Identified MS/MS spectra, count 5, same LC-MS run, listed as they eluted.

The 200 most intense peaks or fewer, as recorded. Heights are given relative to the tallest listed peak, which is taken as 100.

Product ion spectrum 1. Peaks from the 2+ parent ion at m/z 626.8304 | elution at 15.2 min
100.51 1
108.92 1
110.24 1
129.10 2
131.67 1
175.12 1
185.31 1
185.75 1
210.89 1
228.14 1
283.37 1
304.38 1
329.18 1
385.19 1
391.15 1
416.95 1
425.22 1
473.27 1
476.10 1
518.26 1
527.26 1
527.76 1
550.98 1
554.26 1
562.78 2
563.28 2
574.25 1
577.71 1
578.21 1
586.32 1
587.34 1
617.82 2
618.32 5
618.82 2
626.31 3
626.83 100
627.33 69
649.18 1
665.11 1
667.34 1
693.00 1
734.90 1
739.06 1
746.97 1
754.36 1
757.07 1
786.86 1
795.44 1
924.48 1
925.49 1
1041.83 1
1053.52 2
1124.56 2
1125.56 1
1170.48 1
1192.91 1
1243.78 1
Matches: {"KAEEKLESYR": 0.99}
Modified residues: none | Theoretical neutral mass: 1251.6459 Da | Explained intensity: 91% | Precursor neutral mass: 1251.646 Da
Identified fragments:
y1: 175.12
b3: 329.18
y3: 425.22
y8-H2O 2+: 518.26
y8 2+: 527.26
y8 2+ M+1: 527.76
y4: 554.26
y9 2+: 562.78
y9 2+ M+1: 563.28
b5: 586.32
p-H2O 2+: 617.82
p-NH3 2+: 618.32
p-NH3 2+ M+1: 618.82
p 2+: 626.83
p 2+ M+1: 627.33
y5: 667.34
y6: 795.44
y7: 924.48
y8: 1053.52
y9: 1124.56
y9 M+1: 1125.56

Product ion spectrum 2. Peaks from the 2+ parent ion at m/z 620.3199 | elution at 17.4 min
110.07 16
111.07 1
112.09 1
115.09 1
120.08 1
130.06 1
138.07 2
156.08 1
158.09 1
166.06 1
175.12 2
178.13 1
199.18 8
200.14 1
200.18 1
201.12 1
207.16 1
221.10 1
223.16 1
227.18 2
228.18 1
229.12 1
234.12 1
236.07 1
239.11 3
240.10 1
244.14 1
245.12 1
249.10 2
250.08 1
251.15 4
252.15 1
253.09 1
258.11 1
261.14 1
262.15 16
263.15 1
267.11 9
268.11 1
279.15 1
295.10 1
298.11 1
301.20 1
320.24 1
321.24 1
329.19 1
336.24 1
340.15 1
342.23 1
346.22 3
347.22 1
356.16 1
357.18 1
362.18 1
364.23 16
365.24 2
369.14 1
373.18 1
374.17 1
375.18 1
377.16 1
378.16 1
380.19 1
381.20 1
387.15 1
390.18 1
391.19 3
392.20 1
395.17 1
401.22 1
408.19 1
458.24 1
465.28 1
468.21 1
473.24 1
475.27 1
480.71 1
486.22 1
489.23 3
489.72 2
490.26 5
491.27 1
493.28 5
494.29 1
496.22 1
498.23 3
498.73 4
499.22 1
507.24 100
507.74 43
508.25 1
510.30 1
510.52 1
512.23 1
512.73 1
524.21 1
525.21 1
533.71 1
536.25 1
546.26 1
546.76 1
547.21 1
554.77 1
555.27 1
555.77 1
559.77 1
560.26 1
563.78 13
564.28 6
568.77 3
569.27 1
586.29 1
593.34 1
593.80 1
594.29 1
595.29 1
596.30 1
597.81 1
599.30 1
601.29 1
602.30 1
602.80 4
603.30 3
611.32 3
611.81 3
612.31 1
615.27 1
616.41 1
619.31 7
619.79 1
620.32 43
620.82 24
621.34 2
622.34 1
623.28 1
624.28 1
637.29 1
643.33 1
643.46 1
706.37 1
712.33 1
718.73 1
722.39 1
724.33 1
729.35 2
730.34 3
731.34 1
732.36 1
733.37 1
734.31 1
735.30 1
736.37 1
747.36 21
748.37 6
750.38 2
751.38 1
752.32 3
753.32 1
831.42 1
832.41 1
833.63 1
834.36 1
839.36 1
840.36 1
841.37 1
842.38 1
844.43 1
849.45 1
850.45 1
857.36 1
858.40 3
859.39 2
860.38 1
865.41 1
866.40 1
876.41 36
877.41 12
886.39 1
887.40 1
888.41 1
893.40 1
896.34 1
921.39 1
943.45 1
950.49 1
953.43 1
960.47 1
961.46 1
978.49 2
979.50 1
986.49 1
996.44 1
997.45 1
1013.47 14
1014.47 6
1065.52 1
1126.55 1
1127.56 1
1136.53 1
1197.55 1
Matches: {"LLHEQEVESR": 0.99}
Modified residues: none | Theoretical neutral mass: 1238.6255 Da | Explained intensity: 88% | Precursor neutral mass: 1238.625 Da
Identified fragments:
H immonium: 110.07
H immonium M+1: 111.07
R-NH3 immonium: 112.09
y1-NH3: 158.09
y1: 175.12
a2: 199.18
a2 M+1: 200.18
internal-EV-CO: 201.12
internal-LH-CO: 223.16
b2: 227.18
b2 M+1: 228.18
internal-EV: 229.12
internal-HE-CO: 239.11
internal-EQ-H2O: 240.10
y2-H2O: 244.14
y2-NH3: 245.12
internal-HE-H2O: 249.10
internal-LH: 251.15
internal-LH M+1: 252.15
internal-EQ: 258.11
y2: 262.15
y2 M+1: 263.15
internal-HE: 267.11
internal-HE M+1: 268.11
a3: 336.24
b3-H2O: 346.22
b3-H2O M+1: 347.22
internal-LHE-H2O: 362.18
b3: 364.23
b3 M+1: 365.24
internal-EQE-H2O: 369.14
y3-H2O: 373.18
y3-NH3: 374.17
internal-HEQ-H2O: 377.16
internal-HEQ-H2O M+1: 378.16
internal-LHE: 380.19
internal-LHE M+1: 381.20
internal-EQE: 387.15
y3: 391.19
y3 M+1: 392.20
internal-HEQ: 395.17
a4: 465.28
y4-NH3: 473.24
b4-H2O: 475.27
internal-EQEV: 486.22
y4: 490.26
y4 M+1: 491.27
b4: 493.28
y8-H2O 2+: 498.23
y8-NH3 2+: 498.73
y8 2+: 507.24
y8 2+ M+1: 507.74
internal-LHEQ: 508.25
internal-HEQE: 524.21
internal-HEQE M+1: 525.21
y9-H2O 2+: 554.77
y9-NH3 2+: 555.27
y9-NH3 2+ M+1: 555.77
y9 2+: 563.78
y9 2+ M+1: 564.28
y5-H2O: 601.29
y5-H2O M+1: 602.30
p-H2O 2+: 611.32
p-NH3 2+: 611.81
p-NH3 2+ M+1: 612.31
p 2+: 620.32
p 2+ M+1: 620.82
y6-H2O: 729.35
y6-NH3: 730.34
y6-NH3 M+1: 731.34
b6-H2O: 732.36
y6: 747.36
y6 M+1: 748.37
b6: 750.38
b6 M+1: 751.38
b7-NH3: 832.41
b7: 849.45
b7 M+1: 850.45
y7-H2O: 858.40
y7: 876.41
y7 M+1: 877.41
a8: 950.49
b8-H2O: 960.47
b8: 978.49
b8 M+1: 979.50
y8-NH3: 996.44
y8-NH3 M+1: 997.45
y8: 1013.47
y8 M+1: 1014.47
b9: 1065.52
y9: 1126.55
y9 M+1: 1127.56

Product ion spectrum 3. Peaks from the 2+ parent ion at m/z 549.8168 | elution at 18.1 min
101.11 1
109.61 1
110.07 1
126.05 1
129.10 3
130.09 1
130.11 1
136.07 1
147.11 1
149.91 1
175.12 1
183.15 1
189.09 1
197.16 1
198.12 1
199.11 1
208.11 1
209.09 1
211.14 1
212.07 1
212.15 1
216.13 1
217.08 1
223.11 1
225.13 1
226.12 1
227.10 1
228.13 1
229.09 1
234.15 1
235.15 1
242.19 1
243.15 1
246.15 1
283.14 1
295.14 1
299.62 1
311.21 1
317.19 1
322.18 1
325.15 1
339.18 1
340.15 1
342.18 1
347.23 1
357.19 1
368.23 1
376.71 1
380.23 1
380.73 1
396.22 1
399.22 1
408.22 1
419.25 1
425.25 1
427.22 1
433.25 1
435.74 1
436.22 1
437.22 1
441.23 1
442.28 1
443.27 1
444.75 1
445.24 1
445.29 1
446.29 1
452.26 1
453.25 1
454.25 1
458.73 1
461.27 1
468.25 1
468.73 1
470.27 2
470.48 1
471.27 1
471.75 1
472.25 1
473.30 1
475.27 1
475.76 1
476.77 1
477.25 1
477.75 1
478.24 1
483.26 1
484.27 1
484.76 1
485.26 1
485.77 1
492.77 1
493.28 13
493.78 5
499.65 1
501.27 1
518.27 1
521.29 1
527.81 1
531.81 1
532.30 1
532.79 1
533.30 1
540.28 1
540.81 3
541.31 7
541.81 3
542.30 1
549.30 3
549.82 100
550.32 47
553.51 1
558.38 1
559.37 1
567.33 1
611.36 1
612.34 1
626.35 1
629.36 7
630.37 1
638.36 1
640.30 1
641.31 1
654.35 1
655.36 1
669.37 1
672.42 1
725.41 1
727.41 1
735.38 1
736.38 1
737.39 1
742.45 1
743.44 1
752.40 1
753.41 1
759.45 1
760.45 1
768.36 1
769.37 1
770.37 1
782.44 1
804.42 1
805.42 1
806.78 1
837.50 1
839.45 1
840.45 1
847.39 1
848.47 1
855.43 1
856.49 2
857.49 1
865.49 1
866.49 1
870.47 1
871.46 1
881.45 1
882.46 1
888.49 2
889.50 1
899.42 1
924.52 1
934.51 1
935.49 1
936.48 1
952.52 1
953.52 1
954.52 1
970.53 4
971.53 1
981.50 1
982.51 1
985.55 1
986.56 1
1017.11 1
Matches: {"LPESNLKAAR": 0.99}
Modified residues: none | Theoretical neutral mass: 1097.6193 Da | Explained intensity: 80% | Precursor neutral mass: 1097.619 Da
Identified fragments:
K immonium: 101.11
y1: 175.12
a2: 183.15
internal-ES-CO: 189.09
internal-PE-CO: 199.11
internal-PE-H2O: 209.09
b2: 211.14
b2 M+1: 212.15
internal-ES: 217.08
internal-PE: 227.10
internal-NL: 228.13
internal-LK: 242.19
y2: 246.15
y3: 317.19
b3-H2O: 322.18
y7 2+: 380.23
y7 2+ M+1: 380.73
a4: 399.22
b4: 427.22
y8-H2O 2+: 435.74
y8 2+: 444.75
y4: 445.29
y9-H2O 2+: 484.27
y9-NH3 2+: 484.76
y9-NH3 2+ M+1: 485.26
y9-NH3 2+ M+2: 485.77
y9 2+: 493.28
y9 2+ M+1: 493.78
p-H2O 2+: 540.81
p-NH3 2+: 541.31
p-NH3 2+ M+1: 541.81
p 2+: 549.82
p 2+ M+1: 550.32
y5: 558.38
a6: 626.35
b6: 654.35
y6: 672.42
y7: 759.45
y7 M+1: 760.45
b7: 782.44
y8-H2O: 870.47
y8-NH3: 871.46
y8: 888.49
y8 M+1: 889.50
b9: 924.52
y9: 985.55

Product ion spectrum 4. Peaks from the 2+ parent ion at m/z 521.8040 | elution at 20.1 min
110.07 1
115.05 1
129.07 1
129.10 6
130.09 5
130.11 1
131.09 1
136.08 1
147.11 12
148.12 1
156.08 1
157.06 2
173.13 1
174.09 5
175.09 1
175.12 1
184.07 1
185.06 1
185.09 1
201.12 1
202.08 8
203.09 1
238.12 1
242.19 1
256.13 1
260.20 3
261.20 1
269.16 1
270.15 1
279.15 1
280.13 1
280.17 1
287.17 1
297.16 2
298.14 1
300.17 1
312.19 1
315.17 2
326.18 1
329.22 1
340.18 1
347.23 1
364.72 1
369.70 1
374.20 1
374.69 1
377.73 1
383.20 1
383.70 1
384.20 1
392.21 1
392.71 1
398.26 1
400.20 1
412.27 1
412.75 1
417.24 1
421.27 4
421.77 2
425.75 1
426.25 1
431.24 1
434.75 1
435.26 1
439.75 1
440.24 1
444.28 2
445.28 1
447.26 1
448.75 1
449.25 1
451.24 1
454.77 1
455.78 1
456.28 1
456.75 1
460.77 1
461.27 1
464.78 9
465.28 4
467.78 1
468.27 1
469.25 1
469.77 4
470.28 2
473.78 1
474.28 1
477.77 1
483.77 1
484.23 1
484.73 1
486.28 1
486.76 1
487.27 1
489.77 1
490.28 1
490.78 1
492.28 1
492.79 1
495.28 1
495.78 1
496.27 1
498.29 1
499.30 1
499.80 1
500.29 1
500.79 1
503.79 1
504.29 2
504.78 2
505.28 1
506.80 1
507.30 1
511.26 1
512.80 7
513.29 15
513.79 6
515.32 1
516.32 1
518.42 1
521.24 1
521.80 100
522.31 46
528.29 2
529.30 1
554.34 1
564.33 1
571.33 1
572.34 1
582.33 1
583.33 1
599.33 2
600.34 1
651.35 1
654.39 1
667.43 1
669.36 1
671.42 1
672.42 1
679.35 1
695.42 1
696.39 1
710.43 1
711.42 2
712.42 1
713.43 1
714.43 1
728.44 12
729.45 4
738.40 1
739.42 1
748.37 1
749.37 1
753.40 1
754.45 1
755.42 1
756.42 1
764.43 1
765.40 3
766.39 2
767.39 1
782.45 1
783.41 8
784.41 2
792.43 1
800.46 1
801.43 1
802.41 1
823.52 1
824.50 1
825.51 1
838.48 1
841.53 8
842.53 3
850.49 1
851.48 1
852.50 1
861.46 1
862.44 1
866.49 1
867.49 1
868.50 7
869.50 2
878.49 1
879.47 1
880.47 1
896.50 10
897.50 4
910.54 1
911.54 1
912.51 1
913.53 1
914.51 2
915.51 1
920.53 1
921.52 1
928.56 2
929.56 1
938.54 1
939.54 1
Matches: {"NSLGRAPSLK": 0.99}
Modified residues: none | Theoretical neutral mass: 1041.5931 Da | Explained intensity: 87% | Precursor neutral mass: 1041.593 Da
Identified fragments:
y1-H2O: 129.10
y1-NH3: 130.09
y1-H2O M+1: 130.11
y1-NH3 M+1: 131.09
y1: 147.11
y1 M+1: 148.12
internal-SL-CO: 173.13
a2: 174.09
a2 M+1: 175.09
b2-H2O: 184.07
b2-NH3: 185.06
internal-PS: 185.09
internal-SL: 201.12
b2: 202.08
b2 M+1: 203.09
y2-H2O: 242.19
b5-NH3 2+: 256.13
y2: 260.20
y2 M+1: 261.20
a3: 287.17
b3-H2O: 297.16
b3-NH3: 298.14
b6 2+: 300.17
b3: 315.17
y3-H2O: 329.22
b7-NH3 2+: 340.18
y3: 347.23
y7 2+: 364.72
b8-H2O 2+: 383.20
b8-H2O 2+ M+1: 383.70
b8-H2O 2+ M+2: 384.20
b8 2+: 392.21
b8 2+ M+1: 392.71
y8-H2O 2+: 412.27
y8-NH3 2+: 412.75
y8 2+: 421.27
y8 2+ M+1: 421.77
b9-H2O 2+: 439.75
b9-NH3 2+: 440.24
y4: 444.28
y4 M+1: 445.28
b9 2+: 448.75
b9 2+ M+1: 449.25
y9-H2O 2+: 455.78
y9-H2O 2+ M+1: 456.28
y9 2+: 464.78
y9 2+ M+1: 465.28
y5-NH3: 498.29
b5-NH3: 511.26
p-H2O 2+: 512.80
p-NH3 2+: 513.29
p-NH3 2+ M+1: 513.79
y5: 515.32
y5 M+1: 516.32
p 2+: 521.80
p 2+ M+1: 522.31
b5: 528.29
a6: 571.33
a6 M+1: 572.34
b6: 599.33
y6-NH3: 654.39
y6: 671.42
y6 M+1: 672.42
b7-NH3: 679.35
y7-H2O: 710.43
y7-NH3: 711.42
y7-NH3 M+1: 712.42
y7: 728.44
y7 M+1: 729.45
a8: 755.42
a8 M+1: 756.42
b8-H2O: 765.40
b8: 783.41
b8 M+1: 784.41
y8-H2O: 823.52
y8-NH3: 824.50
y8-NH3 M+1: 825.51
y8: 841.53
y8 M+1: 842.53
a9: 868.50
a9 M+1: 869.50
b9-H2O: 878.49
b9-NH3: 879.47
b9-NH3 M+1: 880.47
b9: 896.50
b9 M+1: 897.50
y9-H2O: 910.54
y9-H2O M+1: 911.54
y9: 928.56
y9 M+1: 929.56

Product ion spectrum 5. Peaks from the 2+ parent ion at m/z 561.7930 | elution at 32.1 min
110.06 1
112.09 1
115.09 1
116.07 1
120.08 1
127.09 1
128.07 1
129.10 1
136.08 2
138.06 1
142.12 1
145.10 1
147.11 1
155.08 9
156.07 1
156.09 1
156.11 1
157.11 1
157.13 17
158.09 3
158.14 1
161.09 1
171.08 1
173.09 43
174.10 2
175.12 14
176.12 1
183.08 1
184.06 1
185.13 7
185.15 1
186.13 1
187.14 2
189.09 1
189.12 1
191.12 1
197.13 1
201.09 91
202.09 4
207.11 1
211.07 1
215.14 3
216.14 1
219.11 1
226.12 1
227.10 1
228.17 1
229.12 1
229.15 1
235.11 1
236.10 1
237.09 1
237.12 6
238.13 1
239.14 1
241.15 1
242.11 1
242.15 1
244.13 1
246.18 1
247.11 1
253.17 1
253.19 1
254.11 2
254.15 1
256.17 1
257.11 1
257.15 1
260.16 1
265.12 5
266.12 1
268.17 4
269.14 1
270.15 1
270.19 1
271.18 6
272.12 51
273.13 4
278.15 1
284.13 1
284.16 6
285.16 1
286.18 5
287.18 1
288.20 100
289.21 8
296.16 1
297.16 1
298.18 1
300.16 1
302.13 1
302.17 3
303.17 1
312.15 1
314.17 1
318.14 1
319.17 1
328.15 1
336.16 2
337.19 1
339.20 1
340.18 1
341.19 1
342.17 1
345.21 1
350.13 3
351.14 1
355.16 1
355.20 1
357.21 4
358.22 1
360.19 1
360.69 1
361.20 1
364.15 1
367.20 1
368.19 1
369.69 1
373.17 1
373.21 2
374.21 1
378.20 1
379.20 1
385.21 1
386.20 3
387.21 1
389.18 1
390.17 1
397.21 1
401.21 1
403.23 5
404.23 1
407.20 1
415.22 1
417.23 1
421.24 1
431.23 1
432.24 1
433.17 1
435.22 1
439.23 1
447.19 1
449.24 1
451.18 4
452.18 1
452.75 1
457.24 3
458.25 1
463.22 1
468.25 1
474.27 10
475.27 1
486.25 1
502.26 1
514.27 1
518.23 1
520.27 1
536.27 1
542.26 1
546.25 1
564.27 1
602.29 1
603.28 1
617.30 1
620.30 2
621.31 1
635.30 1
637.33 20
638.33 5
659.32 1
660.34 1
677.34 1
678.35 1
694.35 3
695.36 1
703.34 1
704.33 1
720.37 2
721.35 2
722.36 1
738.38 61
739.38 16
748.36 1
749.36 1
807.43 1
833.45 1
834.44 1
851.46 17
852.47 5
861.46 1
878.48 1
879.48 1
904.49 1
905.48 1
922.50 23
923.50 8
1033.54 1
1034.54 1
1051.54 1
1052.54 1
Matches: {"AEAITYADLR": 0.99}
Modified residues: none | Theoretical neutral mass: 1121.5717 Da | Explained intensity: 88% | Precursor neutral mass: 1121.571 Da
Identified fragments:
R-NH3 immonium: 112.09
Y immonium: 136.08
y1-H2O: 157.11
internal-AI-CO: 157.13
y1-NH3: 158.09
internal-AI-CO M+1: 158.14
a2: 173.09
a2 M+1: 174.10
y1: 175.12
y1 M+1: 176.12
b2-H2O: 183.08
internal-AI: 185.13
internal-AI M+1: 186.13
internal-IT-CO: 187.14
internal-IT-H2O: 197.13
b2: 201.09
b2 M+1: 202.09
internal-YA-CO: 207.11
internal-IT: 215.14
internal-IT M+1: 216.14
internal-DL: 229.12
internal-YA: 235.11
internal-TY-CO: 237.12
internal-TY-CO M+1: 238.13
a3: 244.13
internal-TY-H2O: 247.11
b3-H2O: 254.11
internal-TY: 265.12
internal-TY M+1: 266.12
internal-AIT-H2O: 268.17
y2-H2O: 270.19
y2-NH3: 271.18
b3: 272.12
b3 M+1: 273.13
internal-AIT: 286.18
internal-AIT M+1: 287.18
y2: 288.20
y2 M+1: 289.21
internal-EAI-H2O: 296.16
internal-EAI-H2O M+1: 297.16
internal-ADL: 300.16
internal-EAI: 314.17
internal-TYA-H2O: 318.14
y5 2+: 319.17
internal-TYA: 336.16
internal-YAD: 350.13
internal-YAD M+1: 351.14
a4: 357.21
a4 M+1: 358.22
internal-ITY-H2O: 360.19
y6-H2O 2+: 360.69
b4-H2O: 367.20
y6 2+: 369.69
internal-ITY: 378.20
b4: 385.21
y3-NH3: 386.20
y3-NH3 M+1: 387.21
y3: 403.23
internal-EAIT: 415.22
y7-H2O 2+: 417.23
internal-AITY: 449.24
internal-TYAD: 451.18
internal-TYAD M+1: 452.18
y8-H2O 2+: 452.75
y4-NH3: 457.24
y4-NH3 M+1: 458.25
internal-YADL: 463.22
b5-H2O: 468.25
y4: 474.27
y4 M+1: 475.27
y5-NH3: 620.30
y5-NH3 M+1: 621.31
y5: 637.33
y5 M+1: 638.33
y6-NH3: 721.35
y6-NH3 M+1: 722.36
y6: 738.38
y6 M+1: 739.38
y7-H2O: 833.45
y7: 851.46
y7 M+1: 852.47
y8-H2O: 904.49
y8-H2O M+1: 905.48
y8: 922.50
y8 M+1: 923.50
y9-H2O: 1033.54
y9-H2O M+1: 1034.54
y9: 1051.54

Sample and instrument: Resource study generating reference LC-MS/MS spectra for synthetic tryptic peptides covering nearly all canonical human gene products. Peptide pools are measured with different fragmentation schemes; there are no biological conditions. Experimental condition: run type: standard. The peptide ions were fragmented by HCD. The peptides are synthetic standards.